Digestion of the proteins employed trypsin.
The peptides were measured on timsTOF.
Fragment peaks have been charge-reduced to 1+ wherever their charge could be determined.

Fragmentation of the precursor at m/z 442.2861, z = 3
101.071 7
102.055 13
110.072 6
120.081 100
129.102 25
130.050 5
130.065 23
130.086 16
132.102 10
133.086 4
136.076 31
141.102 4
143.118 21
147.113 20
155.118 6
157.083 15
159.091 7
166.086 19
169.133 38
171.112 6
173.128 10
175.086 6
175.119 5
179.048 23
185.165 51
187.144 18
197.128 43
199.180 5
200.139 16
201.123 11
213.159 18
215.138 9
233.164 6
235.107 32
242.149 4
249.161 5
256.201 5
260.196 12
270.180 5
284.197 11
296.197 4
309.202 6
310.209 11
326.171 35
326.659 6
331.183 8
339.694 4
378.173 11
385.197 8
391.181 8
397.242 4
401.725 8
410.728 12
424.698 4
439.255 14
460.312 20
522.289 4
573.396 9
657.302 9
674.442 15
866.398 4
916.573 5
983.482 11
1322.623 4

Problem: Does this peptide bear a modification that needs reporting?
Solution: No, there is none to report.

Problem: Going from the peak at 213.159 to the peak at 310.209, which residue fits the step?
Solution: The gap amounts to 97.050; the matching residue is proline (P) at residue mass 97.053.

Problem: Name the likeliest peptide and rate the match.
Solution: IVPVEITISLLK - near certain

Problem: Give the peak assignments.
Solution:
- 102.055: imm. E
- 129.102: y1-H2O
- 130.086: y1-NH3
- 147.113: y1
- 185.165: a2
- 187.144: y3²⁺
- 213.159: b2
- 260.196: y2
- 296.197: int(VPV)
- 310.209: b3
- 326.171: int(PVE)
- 439.255: int(PVEI)
- 460.312: y4
- 573.396: y5
- 674.442: y6
- 916.573: y8